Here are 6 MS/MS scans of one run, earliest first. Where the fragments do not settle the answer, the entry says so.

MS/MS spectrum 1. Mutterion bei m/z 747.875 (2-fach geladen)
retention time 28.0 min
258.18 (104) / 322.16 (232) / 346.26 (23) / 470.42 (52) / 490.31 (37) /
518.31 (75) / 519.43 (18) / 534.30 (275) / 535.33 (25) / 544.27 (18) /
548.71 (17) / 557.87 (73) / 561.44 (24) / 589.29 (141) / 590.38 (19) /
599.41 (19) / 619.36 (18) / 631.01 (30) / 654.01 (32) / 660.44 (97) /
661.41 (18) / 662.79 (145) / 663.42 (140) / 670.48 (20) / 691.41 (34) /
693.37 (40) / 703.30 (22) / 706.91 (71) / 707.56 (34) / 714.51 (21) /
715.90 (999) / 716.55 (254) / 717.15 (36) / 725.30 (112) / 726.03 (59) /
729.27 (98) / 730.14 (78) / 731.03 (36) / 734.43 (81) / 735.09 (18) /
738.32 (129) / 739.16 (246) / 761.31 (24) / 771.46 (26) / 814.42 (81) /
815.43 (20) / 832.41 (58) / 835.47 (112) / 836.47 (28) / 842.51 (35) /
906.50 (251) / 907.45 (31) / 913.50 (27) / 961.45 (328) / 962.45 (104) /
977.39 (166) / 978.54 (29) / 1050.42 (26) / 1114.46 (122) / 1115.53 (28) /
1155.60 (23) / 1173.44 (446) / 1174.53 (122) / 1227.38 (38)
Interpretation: (cam)-LPLHAATAEPDM(ox)R
Est. probability: 0.75
Fragment annotation:
b_11 1173.44
b_9 961.45
y_4 534.30
y_8 906.50
precursor-H2O^2 739.16
y_2 322.16
y_9 977.39
y_12^2 662.79
b_5 589.29
y_5 663.42
b_11+i 1174.53
y_10 1114.46
y_7 835.47
b_9+i 962.45
b_6 660.44
y_6 734.43
b_8-H2O 814.42
b_4 518.31
y_10^2 557.87
b_8 832.41
a_4 490.31
y_8+i 907.45
y_9+i 978.54
y_7+i 836.47
y_10+i 1115.53
y_4+i 535.33
b_7 761.31
a_5 561.44
b_11-H2O 1155.60
b_8-H2O+i 815.43
b_5+i 590.38
b_6+i 661.41
b_4+i 519.43

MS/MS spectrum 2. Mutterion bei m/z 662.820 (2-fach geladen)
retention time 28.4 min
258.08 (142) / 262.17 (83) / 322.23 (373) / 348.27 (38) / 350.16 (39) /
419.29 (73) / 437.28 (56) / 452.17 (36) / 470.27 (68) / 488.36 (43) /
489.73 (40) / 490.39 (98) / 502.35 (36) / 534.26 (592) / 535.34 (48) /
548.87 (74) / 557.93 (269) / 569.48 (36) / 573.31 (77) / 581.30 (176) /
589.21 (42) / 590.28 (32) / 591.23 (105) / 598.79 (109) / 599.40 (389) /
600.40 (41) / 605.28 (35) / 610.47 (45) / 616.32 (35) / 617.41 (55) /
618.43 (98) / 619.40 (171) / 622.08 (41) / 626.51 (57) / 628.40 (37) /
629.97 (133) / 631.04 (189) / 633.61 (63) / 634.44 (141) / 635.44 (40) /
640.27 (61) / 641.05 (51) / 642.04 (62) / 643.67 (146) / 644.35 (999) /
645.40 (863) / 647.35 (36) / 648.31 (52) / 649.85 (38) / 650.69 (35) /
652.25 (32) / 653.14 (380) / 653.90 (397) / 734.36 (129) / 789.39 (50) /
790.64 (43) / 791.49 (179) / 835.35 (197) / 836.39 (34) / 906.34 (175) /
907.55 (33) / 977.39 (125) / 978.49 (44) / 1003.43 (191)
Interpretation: PLHAATAEPDM(ox)R
Est. probability: 0.99
Fragment annotation:
b_7-H2O 644.35
y_4 534.26
precursor-H2O^2 653.90
y_2 322.23
y_10^2 557.93
y_7 835.35
b_10 1003.43
b_8 791.49
y_8 906.34
a_7 634.44
y_6 734.36
y_9 977.39
b_6 591.23
b_5 490.39
b_6-H2O 573.31
b_4 419.29
y_3 437.28
y_4+i 535.34
y_9+i 978.49
b_3 348.27
y_7+i 836.39

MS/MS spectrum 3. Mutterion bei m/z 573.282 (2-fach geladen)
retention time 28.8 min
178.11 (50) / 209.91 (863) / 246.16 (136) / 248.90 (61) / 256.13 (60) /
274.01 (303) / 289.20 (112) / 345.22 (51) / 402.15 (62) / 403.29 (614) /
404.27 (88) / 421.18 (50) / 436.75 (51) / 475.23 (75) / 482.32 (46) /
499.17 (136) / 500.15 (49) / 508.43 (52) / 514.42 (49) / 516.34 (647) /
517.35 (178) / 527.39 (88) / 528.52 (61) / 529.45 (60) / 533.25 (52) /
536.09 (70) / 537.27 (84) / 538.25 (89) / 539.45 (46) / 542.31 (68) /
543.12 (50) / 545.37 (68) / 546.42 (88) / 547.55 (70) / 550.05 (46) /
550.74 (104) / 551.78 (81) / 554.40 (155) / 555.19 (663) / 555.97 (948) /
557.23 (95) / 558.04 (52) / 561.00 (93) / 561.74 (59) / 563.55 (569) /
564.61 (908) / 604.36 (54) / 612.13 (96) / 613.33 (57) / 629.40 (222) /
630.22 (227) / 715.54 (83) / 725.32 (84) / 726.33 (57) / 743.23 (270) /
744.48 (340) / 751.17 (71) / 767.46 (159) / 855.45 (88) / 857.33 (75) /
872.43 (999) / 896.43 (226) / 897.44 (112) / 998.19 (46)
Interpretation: (cam)-SEQDLLNNR
Est. probability: 0.55
Fragment annotation:
y_7 872.43
precursor-H2O^2 564.61
y_4 516.34
y_3 403.29
y_6 744.48
b_2 274.01
b_6 743.23
b_5 630.22
y_5 629.40
b_4-H2O 499.17
a_2 246.16
y_2 289.20
y_3+i 404.27
y_7-NH3 855.45
b_6-H2O 725.32
b_7 857.33
b_3 402.15
b_2-H2O 256.13
y_7^2 436.75

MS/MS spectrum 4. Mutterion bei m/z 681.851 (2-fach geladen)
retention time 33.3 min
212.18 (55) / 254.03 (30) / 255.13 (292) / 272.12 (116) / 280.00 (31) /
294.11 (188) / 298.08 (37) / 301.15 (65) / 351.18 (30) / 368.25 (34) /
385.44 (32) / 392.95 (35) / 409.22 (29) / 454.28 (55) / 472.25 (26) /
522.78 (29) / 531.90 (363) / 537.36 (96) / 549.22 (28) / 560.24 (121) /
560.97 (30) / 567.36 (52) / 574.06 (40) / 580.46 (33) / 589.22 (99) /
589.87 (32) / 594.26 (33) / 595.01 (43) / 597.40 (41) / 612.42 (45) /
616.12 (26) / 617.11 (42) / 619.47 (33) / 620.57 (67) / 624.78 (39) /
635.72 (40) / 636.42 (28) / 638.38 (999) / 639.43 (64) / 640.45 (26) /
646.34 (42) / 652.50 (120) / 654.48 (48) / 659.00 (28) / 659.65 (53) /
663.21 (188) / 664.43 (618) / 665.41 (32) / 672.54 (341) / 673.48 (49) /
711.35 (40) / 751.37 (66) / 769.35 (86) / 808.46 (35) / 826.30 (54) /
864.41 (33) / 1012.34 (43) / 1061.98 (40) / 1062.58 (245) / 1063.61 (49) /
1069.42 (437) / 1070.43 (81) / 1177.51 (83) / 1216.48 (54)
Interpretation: (cam)-GADPTLVDKDFK
Est. probability: 0.85
Fragment annotation:
b_10 1069.42
y_9^2 531.90
precursor-H2O^2 672.54
y_9 1062.58
y_2 294.11
y_5 652.50
y_10^2 589.22
y_4 537.36
y_10 1177.51
b_10+i 1070.43
y_6 751.37
b_3 301.15
b_8 826.30
b_11 1216.48
y_9+i 1063.61
b_6 612.42
b_7 711.35
b_8-H2O 808.46
b_6-H2O 594.26
y_7 864.41
y_3 409.22

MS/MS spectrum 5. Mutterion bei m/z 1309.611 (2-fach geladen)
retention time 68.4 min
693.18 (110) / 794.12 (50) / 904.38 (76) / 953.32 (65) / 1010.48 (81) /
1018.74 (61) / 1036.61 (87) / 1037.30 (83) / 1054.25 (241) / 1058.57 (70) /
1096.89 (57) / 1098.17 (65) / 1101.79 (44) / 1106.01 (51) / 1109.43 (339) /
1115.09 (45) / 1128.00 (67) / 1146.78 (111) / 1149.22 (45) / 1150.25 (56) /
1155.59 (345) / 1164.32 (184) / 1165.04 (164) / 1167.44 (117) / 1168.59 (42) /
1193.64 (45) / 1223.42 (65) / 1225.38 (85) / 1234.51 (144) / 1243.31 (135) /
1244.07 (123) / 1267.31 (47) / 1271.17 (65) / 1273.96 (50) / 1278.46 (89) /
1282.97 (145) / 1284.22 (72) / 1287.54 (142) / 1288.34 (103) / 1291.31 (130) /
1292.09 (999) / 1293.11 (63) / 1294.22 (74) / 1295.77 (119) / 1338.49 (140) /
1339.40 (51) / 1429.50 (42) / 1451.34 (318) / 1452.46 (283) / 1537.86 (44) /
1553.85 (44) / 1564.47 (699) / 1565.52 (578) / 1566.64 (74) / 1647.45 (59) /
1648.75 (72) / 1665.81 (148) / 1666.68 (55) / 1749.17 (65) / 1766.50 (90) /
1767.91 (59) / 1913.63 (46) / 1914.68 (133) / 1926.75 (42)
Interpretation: YREEDTSEVNDIITTFDSIVGTN
Est. probability: 0.99
Fragment annotation:
b_13 1564.47
b_13+i 1565.52
b_20-H2O^2 1155.59
b_9 1109.43
b_12 1451.34
b_12+i 1452.46
y_10 1054.25
b_20^2 1164.32
b_14 1665.81
b_11 1338.49
y_11 1167.44
b_5 693.18
b_15 1766.50
y_10-NH3 1037.30
b_8 1010.48
b_14-NH3 1648.75
b_10 1223.42
y_9 953.32
b_14+i 1666.68
b_11+i 1339.40
b_6 794.12
b_16 1913.63
y_11+i 1168.59

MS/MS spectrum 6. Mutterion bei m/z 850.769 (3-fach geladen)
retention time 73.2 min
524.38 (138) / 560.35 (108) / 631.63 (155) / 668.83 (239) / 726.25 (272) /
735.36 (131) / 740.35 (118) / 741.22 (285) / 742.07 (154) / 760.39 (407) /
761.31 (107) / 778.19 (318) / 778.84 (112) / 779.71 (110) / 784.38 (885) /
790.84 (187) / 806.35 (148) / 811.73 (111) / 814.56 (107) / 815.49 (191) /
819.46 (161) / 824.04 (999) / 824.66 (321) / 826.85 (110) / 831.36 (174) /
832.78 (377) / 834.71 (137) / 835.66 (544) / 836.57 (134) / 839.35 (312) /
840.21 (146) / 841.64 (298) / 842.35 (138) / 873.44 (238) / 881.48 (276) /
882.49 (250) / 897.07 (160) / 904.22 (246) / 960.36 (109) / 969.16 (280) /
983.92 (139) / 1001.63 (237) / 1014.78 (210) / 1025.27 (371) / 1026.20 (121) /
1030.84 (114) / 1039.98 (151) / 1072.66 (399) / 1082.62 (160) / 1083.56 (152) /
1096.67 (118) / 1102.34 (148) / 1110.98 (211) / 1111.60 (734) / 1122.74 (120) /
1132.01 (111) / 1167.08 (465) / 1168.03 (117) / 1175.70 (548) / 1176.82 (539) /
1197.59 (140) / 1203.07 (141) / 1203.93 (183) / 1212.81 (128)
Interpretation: SLEGDLEDLKDQIAQLEASLAAAK, carrying a sodium ion in place of a proton (+21.982 Da) at an undetermined site
Est. probability: 0.90
Fragment annotation:
y_22^3 784.38
y_22^2 1175.70
y_16^2 835.66
b_22^2 1167.08
y_8 760.39
y_11 1072.66
y_19^2 1025.27
b_15^2 839.35
b_8 881.48
y_17^2 904.22
y_9 873.44
y_10 1001.63
y_20^2 1082.62
y_7 631.63
b_10 or b_21-H2O^2 1122.74
y_6 560.35
y_8+i 761.31

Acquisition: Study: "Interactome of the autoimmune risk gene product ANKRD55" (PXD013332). The origin of the sample is Homo sapiens. Experimental condition: strain: HEK293; material: cells; genotype: overexpression of FLAG-ANKRD55 isoform 001; extract: nuclear extract, FLAG immunoprecipitate; method: nanoLC-MS/MS, LTQ Orbitrap XL, DDA CID. Digestion was done with trypsin. For these spectra the fragmentation method was CID. Low-resolution MS/MS; allow 0.5 m/z on fragment masses.